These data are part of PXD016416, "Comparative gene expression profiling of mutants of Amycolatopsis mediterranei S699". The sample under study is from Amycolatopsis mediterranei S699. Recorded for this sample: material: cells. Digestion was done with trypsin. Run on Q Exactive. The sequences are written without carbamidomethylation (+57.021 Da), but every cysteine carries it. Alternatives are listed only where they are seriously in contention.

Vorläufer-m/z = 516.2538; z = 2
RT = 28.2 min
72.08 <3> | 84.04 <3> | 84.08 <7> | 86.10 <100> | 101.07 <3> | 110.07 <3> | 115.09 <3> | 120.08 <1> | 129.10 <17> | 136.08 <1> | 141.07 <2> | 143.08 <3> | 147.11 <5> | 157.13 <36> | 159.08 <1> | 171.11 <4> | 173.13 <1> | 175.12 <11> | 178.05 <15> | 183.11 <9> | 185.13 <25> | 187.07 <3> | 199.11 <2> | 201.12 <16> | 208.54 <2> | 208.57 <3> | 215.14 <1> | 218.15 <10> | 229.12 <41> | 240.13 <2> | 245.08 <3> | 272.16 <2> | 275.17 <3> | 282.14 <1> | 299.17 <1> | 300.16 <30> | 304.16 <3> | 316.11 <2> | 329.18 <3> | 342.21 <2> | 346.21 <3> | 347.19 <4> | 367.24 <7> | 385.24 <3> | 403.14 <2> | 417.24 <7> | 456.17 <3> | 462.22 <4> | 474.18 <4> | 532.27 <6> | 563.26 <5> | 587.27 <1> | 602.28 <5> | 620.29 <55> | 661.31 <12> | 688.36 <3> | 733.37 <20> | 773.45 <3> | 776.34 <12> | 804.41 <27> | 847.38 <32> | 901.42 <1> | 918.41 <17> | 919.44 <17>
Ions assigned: 84.04 -> immonium E-18, 86.10 -> immonium L/I, 115.09 -> int AA-28, 143.08 -> int AA, 157.13 -> a2, 159.08 -> int AD-28, 175.12 -> y1, 185.13 -> b2, 187.07 -> int AD, 245.08 -> int DE, 304.16 -> y2, 316.11 -> int ADE, 417.24 -> y3, 532.27 -> y4, 661.31 -> y5, 776.34 -> y6, 847.38 -> y7, 918.41 -> y8
Best hit: LAADEDIER
Estimated probability: 99%
Modifications: none; Formula: C42H70N12O18; Theoretical neutral mass: 1030.4931 Da; Error: -0.1 ppm; Matched intensity: 44%; Taxon: Amycolatopsis mediterranei; Precursor neutral mass: 1030.493 Da
Further peaks fit a co-eluting peptide: LDAIGTDEAK, 2+, precursor 516.76. Ions: 147.11 -> y1, 218.15 -> y2, 229.12 -> b2, 300.16 -> b3, 347.19 -> y3, 462.22 -> y4, 563.26 -> y5, 620.29 -> y6, 733.37 -> y7, 804.41 -> y8, 919.44 -> y9